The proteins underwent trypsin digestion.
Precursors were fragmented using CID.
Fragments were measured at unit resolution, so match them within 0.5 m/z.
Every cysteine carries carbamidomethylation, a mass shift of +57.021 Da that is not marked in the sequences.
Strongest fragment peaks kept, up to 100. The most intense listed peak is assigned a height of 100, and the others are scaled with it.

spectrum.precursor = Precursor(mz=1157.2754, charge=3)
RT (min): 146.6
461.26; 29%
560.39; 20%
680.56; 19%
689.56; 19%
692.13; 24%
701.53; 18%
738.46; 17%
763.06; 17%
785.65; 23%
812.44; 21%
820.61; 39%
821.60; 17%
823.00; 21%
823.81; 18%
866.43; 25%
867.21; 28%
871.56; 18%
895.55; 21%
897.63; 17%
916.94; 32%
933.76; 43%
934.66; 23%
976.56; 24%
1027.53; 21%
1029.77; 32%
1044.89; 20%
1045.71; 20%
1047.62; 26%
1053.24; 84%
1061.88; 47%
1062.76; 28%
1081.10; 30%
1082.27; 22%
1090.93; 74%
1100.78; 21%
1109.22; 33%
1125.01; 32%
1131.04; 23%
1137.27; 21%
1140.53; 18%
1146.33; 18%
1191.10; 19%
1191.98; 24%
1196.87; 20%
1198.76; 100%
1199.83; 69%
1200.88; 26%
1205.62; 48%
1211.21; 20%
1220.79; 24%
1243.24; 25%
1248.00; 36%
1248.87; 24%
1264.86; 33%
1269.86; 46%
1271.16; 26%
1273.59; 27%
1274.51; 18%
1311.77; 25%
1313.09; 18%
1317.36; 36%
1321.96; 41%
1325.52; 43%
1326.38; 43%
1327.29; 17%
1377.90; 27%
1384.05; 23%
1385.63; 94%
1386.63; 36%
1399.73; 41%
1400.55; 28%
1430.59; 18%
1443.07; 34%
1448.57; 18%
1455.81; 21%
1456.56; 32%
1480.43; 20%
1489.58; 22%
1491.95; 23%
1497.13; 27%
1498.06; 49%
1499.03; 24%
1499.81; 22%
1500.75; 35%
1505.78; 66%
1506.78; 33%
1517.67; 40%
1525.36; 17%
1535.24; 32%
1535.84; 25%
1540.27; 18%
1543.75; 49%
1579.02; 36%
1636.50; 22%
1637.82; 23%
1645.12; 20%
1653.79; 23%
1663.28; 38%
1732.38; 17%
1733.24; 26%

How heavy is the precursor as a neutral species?
3468.804 Da, found by subtracting 1.00728 from the m/z and multiplying the difference by 3.

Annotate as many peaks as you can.
461.26 y4 | 560.39 y5 +V | 820.61 y7 +FI | 933.76 y8 +L | 1061.88 y9 +Q | 1198.76 y10 +H | 1311.77 y11 +L | 692.13 y12++ +A | 1498.06 y13 +D | 1645.12 y14 +F | 916.94 y16++ +TS | 1191.10 y21++ | 1248.00 y22++ +N | 1385.63 y24++ +KF | 1443.07 y25++ +D | 1543.75 y27++ +SN | 1579.02 y28++ +A | 1053.24 y28+++ | 701.53 b7 | 976.56 b9 +KF | 1377.90 b13 | 689.56 b13++ | 763.06 b14++ +F | 1637.82 b15 +L | 1044.89 b19++ | 1455.81 b26++ | 1090.93 y29+++ or b10 | 821.60 y7 13C | 934.66 y8 13C | 1062.76 y9 13C | 1199.83 y10 13C | 1499.03 y13 13C

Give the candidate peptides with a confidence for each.
  VTIASNDKFNASEFLTSFDALHQLFIVSQVK - confident, 99%